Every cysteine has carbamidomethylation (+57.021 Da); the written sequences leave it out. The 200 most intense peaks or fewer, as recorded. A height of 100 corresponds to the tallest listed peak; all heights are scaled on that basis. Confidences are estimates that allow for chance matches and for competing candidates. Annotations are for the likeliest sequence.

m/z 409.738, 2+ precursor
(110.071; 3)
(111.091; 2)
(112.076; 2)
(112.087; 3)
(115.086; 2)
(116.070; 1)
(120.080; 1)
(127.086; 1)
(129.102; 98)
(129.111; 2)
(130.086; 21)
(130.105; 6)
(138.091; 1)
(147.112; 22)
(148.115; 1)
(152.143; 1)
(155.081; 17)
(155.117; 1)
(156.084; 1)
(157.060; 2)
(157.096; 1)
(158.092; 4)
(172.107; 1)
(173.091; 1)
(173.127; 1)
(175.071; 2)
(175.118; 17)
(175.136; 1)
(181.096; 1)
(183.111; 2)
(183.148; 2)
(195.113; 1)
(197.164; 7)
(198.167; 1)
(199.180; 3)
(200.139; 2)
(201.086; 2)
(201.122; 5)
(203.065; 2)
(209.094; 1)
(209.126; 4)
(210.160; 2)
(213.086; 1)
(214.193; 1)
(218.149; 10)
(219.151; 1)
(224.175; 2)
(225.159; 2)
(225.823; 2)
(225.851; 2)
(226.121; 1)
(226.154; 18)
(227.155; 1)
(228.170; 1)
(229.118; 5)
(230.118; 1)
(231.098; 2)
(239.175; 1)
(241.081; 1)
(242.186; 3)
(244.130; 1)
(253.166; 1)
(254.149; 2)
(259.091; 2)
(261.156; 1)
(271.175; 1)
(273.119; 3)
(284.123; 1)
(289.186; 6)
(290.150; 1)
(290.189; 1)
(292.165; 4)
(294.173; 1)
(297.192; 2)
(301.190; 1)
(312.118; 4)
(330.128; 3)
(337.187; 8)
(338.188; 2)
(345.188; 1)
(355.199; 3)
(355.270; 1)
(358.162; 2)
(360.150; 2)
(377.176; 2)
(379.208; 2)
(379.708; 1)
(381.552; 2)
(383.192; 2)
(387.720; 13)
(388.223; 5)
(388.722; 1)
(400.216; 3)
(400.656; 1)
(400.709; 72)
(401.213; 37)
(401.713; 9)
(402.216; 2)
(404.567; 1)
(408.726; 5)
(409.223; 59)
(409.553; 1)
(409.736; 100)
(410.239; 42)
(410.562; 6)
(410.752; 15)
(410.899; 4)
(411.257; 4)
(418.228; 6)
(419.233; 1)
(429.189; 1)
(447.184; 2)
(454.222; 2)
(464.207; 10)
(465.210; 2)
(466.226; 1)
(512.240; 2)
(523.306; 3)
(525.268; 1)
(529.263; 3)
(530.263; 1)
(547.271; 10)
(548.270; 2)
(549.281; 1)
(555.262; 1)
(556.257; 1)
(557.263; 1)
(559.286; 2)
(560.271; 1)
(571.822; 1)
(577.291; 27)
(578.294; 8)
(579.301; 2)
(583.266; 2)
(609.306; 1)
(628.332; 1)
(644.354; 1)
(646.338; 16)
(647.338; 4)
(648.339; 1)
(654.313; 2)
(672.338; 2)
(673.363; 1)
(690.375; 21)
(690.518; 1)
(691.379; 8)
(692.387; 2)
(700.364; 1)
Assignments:
* 175.118 = y1
* 377.176 = y3
* 464.207 = y4
* 577.291 = y5
* 690.375 = y6
* 242.186 = b2
* 355.270 = b3
* 644.354 = b6
* 158.092 = y1-NH3
* 273.119 = y2-NH3
* 360.150 = y3-NH3
* 447.184 = y4-NH3
* 559.286 = y5-H2O
* 224.175 = b2-H2O
* 225.159 = b2-NH3
* 214.193 = a2
* 409.736 = prec 2+
* 112.087 = immonium R-NH3
* 129.111 = immonium R
* 410.239 = prec 2+ M+1
* 465.210 = y4 M+1
* 578.294 = y5 M+1
* 579.301 = y5 M+2
* 691.379 = y6 M+1
* 692.387 = y6 M+2
Ranked matches:
1. KLLSSDR | fairly high, 85%
2. KIISSDR | very low, 10%
Chemical formula: C34H63N11O12; Calculated mass: 817.4658 Da; Bond coverage: 5 of 6; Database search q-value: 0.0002; Residues the ladder does not order: S5-D6

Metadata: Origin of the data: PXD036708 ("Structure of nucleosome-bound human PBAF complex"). The biological material was derived from Homo sapiens. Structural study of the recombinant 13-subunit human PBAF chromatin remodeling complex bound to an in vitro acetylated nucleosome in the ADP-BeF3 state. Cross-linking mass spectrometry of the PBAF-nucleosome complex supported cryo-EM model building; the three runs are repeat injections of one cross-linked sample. Recorded for this sample: strain: Expi293F; material: purified recombinant PBAF complex bound to acetylated nucleosome; treatment: DSS cross-linking with ADP-BeF3. Cleaved with trypsin. Fragmentation: HCD; instrument: Q Exactive.